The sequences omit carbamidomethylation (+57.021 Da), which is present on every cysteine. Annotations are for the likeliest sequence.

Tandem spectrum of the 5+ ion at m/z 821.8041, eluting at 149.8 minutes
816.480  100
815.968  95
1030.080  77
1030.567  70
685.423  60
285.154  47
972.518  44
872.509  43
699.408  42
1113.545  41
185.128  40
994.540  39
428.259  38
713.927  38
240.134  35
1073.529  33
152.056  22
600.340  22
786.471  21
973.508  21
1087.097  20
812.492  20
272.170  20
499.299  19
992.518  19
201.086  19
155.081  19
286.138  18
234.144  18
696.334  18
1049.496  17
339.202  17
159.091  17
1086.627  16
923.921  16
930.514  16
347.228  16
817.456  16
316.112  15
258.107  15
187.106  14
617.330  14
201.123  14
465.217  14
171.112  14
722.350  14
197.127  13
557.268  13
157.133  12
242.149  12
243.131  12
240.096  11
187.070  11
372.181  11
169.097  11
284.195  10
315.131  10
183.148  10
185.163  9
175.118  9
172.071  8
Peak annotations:
y2	234.144
b2	242.149
y3	347.228
y7	685.423
y8	786.471
Proposed peptide: QIAAGYSVEELEQVLAPMAEDGKEALASMGDDTPAAVLSK
Conf.: weak
Neutral mass: 4103.984 Da

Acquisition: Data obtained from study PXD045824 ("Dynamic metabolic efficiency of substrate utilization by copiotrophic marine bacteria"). Organisms in this study: Alteromonas macleodii and Ruegeria pomeroyi DSS-3. The sample: strain: DSS-3; material: cells; medium: glucose + acetate. enzyme=trypsin. Run on Orbitrap Fusion.